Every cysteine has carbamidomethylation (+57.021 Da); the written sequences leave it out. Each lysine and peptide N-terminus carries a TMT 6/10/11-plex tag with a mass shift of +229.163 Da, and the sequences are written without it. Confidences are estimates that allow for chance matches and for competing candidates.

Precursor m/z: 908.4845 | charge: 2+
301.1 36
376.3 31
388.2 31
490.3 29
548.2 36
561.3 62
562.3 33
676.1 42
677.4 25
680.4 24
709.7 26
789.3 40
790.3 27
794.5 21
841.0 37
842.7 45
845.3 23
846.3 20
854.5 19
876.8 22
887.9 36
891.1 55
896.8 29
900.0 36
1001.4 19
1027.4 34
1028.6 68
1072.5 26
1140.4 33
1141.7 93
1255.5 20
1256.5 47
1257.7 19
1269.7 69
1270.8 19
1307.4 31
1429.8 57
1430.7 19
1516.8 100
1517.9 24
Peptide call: LFAPQQILQCSPAN [secure]
Chemical formula: C78[13C]4H131N20[15N]O23S | Precursor error: -0.4 ppm | Explained intensity: 25% | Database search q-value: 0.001 | Source protein: Thymidine kinase, cytosolic (TK1, P04183) | Position in protein: 221-234
Identified fragments:
- 301.1: y3 +PAN
- 388.2: y4 +S
- 548.2: y5 +C
- 676.1: y6 +Q
- 789.3: y7 +L
- 1255.5: y11
- 490.3: b2 +LF
- 561.3: b3 +A
- 1027.4: b7
- 1140.4: b8 +L

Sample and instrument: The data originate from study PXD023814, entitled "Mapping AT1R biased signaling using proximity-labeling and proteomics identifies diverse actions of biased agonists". Source species: Homo sapiens. Conditions of this sample: material: cells (streptavidin-enriched proximity-labeled proteins); genotype: doxycycline-inducible AT1R-APEX overexpression; extract: biotin-streptavidin enrichment; method: TMT multiplexed labeling, Orbitrap. The sample was digested using trypsin. Frag. method: CID. MS2 resolution: low (0.5 m/z tolerance).